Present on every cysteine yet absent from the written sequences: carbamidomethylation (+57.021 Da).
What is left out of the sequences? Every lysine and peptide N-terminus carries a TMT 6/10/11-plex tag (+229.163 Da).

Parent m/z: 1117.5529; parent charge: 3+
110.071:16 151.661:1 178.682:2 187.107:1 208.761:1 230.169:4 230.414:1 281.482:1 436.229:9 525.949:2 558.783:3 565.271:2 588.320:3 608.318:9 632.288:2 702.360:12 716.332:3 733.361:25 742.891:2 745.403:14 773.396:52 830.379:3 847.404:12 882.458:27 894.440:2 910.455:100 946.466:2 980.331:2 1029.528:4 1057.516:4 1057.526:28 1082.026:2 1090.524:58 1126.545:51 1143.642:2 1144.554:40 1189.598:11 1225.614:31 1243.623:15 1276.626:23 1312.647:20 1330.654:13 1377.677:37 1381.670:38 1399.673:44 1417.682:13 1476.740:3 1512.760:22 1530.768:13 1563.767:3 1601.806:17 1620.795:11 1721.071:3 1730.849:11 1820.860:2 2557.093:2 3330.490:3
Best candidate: TEQGGAHFSVSSLAEGSVTSVGSVNPAENFR
Confidence: 99%
Other possibilities: n/a
Modified residues: only the fixed ones | Formula: C140[13C]4H225N40[15N]O51 | Theoretical neutral mass: 3349.6378 Da | Mass error: -0.3 ppm | Matched intensity: 91% | Cleavages seen: 23 of 30 | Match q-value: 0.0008 | Protein match: X-ray repair cross-complementing protein 5 (XRCC5, P13010) | Position in protein: 569-599 | Observed mass: 3349.637 Da | Order not fixed by the main ion series: T1-Q3, G22-S23, P26-A27, N29-R31
Annotated peaks: b7 = 910.455, y10 = 1090.524, b6 = 773.396, b9-H2O = 1126.545, b12-H2O = 1399.673, b9 = 1144.554, y13 = 1377.677, b10-H2O = 1225.614, b8 = 1057.526, a7 = 882.458, y6 = 733.361, y12 = 1276.626, b13-H2O = 1512.760, b11-H2O = 1312.647, b14 = 1601.806, immonium H = 110.071, b10 = 1243.623, a6 = 745.403, b11 = 1330.654, b13 = 1530.768, b12 = 1417.682, y7 = 847.404, b5 = 702.360, y16 = 1620.795, b15 = 1730.849, y11 = 1189.598, y3 = 436.229, a8 = 1029.528, whole tag = 230.169, y6-NH3 = 716.332, y7-NH3 = 830.379, y15 = 1563.767, b3 = 588.320, y14 = 1476.740, y4 = 565.271, y8 = 946.466, y18 = 1820.860, b16 2+ = 894.440, internal SV = 187.107

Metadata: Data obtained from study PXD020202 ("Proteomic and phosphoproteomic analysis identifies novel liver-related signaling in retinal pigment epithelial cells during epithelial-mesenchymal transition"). The origin of the sample is Homo sapiens. The sample: strain: hiPSC-derived retinal pigment epithelium (from IMR-90 fibroblast iPSCs); material: cells. Cleavage enzyme: trypsin. Instrument | Q Exactive. Multiply charged fragments may be listed at their singly charged m/z, since the data were charge-deconvoluted.